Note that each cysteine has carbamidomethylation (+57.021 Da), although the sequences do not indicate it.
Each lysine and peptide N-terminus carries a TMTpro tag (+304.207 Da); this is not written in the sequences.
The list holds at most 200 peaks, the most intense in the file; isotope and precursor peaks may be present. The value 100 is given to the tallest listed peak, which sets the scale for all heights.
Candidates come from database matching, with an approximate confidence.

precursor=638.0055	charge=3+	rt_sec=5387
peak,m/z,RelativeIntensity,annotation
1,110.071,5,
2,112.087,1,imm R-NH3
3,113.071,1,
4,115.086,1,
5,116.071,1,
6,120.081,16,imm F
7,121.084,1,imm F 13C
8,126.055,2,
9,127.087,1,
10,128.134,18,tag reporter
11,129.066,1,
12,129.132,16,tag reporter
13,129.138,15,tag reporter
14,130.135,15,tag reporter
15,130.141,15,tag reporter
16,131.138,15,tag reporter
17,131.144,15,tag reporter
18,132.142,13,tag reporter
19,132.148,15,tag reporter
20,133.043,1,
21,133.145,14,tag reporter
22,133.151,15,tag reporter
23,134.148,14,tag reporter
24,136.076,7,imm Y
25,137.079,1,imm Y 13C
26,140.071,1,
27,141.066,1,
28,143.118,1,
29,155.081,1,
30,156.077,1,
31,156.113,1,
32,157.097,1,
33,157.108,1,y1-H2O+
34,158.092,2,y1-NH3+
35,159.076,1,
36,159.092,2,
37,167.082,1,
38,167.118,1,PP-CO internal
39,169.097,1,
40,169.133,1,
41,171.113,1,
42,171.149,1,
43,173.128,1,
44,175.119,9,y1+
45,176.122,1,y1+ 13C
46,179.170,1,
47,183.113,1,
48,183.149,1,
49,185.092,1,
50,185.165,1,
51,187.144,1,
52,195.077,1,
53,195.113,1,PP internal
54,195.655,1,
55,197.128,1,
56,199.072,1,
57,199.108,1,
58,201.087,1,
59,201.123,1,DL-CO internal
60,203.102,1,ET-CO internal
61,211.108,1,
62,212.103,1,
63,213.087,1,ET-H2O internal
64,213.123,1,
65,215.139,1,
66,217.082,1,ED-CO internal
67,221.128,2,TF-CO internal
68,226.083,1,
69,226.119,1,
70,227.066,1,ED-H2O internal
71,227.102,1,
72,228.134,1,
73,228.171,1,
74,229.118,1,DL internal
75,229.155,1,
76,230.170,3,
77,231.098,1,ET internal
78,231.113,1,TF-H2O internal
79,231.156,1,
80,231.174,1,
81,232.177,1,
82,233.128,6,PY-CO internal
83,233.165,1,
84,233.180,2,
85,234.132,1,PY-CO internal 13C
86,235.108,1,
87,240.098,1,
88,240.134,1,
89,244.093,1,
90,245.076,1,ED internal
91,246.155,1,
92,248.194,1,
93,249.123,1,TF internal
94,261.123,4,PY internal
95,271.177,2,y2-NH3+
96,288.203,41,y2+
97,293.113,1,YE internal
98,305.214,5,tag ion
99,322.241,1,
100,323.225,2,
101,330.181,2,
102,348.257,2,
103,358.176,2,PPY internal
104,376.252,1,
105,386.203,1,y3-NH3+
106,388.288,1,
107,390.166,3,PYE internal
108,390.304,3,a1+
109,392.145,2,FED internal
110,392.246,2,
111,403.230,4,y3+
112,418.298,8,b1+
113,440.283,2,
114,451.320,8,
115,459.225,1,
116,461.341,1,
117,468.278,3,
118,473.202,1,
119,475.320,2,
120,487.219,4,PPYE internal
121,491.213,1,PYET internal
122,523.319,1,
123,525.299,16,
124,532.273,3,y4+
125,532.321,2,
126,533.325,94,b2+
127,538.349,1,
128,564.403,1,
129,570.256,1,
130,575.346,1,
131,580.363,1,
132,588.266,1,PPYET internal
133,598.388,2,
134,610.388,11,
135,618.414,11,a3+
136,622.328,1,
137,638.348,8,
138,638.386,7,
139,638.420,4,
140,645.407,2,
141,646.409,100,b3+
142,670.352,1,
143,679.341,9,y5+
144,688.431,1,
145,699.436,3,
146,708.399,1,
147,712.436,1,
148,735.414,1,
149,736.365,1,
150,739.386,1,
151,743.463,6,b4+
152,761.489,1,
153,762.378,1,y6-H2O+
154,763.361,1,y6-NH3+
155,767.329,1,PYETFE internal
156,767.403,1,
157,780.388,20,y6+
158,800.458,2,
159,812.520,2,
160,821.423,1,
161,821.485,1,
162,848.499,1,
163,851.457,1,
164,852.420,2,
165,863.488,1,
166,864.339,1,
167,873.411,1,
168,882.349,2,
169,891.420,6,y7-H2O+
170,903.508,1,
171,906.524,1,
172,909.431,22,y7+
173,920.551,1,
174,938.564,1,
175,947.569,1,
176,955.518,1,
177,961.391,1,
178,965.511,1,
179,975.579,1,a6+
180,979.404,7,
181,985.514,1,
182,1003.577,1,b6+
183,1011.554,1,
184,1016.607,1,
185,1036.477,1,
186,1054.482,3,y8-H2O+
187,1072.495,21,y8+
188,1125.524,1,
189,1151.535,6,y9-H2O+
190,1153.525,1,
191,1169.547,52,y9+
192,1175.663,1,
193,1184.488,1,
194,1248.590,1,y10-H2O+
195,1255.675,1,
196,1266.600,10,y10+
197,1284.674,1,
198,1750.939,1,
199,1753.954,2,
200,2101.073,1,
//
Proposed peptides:
1. LDLPPYETFEDLR, probability 99%
Mods: only the fixed ones
Error: -0.2 ppm
Explained intensity: 80%
Cleavages seen: 12 of 12
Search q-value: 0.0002
From protein: HECT-type E3 ubiquitin transferase (Nedd4l, A0A0G2JUY1)
Residues: 1192-1204
Organism: Rattus norvegicus

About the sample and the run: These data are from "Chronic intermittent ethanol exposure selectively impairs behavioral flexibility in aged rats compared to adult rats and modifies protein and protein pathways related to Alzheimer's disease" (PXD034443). The sample was obtained from Rattus norvegicus. Recorded for this sample: material: hippocampus; time: aged (70 weeks old at start); tmt mix: ethanol gavage and water gavage rats; fraction: 20. Digestion enzyme: trypsin. MS used: Q Exactive HF.